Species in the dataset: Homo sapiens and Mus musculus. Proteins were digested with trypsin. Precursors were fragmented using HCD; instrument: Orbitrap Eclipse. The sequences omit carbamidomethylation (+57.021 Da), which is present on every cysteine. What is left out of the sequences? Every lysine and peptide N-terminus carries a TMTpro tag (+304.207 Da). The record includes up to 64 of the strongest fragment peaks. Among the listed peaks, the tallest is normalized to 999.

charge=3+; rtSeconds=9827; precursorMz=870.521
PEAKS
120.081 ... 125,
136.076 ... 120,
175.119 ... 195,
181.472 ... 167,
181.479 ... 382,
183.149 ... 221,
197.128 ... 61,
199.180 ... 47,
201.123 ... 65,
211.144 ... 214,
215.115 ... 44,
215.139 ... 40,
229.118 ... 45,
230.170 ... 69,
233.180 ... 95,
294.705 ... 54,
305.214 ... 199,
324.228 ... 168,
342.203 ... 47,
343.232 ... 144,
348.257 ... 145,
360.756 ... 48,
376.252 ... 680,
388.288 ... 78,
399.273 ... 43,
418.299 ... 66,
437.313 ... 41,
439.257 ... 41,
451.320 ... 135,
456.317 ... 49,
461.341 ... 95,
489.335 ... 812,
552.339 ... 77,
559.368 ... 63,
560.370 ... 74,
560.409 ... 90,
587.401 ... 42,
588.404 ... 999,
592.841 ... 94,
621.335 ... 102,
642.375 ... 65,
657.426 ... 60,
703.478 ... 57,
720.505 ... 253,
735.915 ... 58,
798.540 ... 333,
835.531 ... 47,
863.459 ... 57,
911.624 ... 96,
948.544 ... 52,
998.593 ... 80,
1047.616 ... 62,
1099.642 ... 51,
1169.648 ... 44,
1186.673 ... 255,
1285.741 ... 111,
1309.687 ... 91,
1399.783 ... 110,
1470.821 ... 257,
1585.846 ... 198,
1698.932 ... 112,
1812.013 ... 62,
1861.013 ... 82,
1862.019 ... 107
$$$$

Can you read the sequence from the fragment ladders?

At charge 3+, a precursor m/z of 870.521 gives a neutral mass of 2608.541 Da.

From the C-terminus, the y series, with water plus one proton (19.018) as its origin:
y1 175.119: +156.101 = R
y3 720.505: +545.386 = possibly K(+304.21) + L/I (order not shown)
y4 835.531: +115.026 = D
y5 998.593: +163.062 = Y
y6 1099.642: +101.049 = T
y7 1186.673: +87.031 = S
y8 1285.741: +99.068 = V
y9 1399.783: +114.042 = N
y10 1470.821: +71.038 = A
y11 1585.846: +115.025 = D
y12 1698.932: +113.086 = L/I
y13 1812.013: +113.081 = L/I
MH+ exceeds the last y ion by 797.54, corresponding to unidentified residues

b-ion series, N-terminus onward, starting at 1.007 (a proton):
b1 376.252: +375.245 = A with the terminal +304.21
b2 489.335: +113.083 = L/I
b3 588.404: +99.069 = V
b5 798.540: +210.136 = possibly L/I + P (order not shown)
b6 911.624: +113.084 = L/I

These singly charged ions give only part of the sequence: ALV<210.136>LLDANVSTYD<545.386>R. Leu and Ile weigh the same, so both are written L.

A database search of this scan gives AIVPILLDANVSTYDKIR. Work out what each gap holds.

- PI: calculated 210.137, observed 210.136
- K(tmtpro)I: calculated 545.386, observed 545.386
Calculated mass 2608.545 Da; observed 2608.541 Da.

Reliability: 0.99
Fragment assignments:
* 588.40 = b3+
* 489.34 = b2+
* 376.25 = b1+
* 798.54 = b5+
* 1470.82 = y10+
* 1186.67 = y7+
* 720.51 = y3+
* 183.15 = internal PI-CO
* 211.14 = internal PI
* 305.21 = tag ion
* 1585.85 = y11+
* 175.12 = y1+
* 324.23 = internal PIL
* 348.26 = a1+
* 136.08 = imm Y
* 1698.93 = y12+
* 1285.74 = y8+
* 1399.78 = y9+
* 911.62 = b6+
* 461.34 = a2+
* 560.41 = a3+
* 998.59 = y5+
* 552.34 = internal PILLD
* 201.12 = internal LD-CO
* 1812.01 = y13+
* 197.13 = internal VP
* 735.92 = y10++
* 703.48 = y3-NH3+
* 1099.64 = y6+
* 360.76 = y3++
* 835.53 = y4+
* 342.20 = internal LLD
* 229.12 = internal LD
* 1169.65 = y7-NH3+
* 437.31 = internal PILL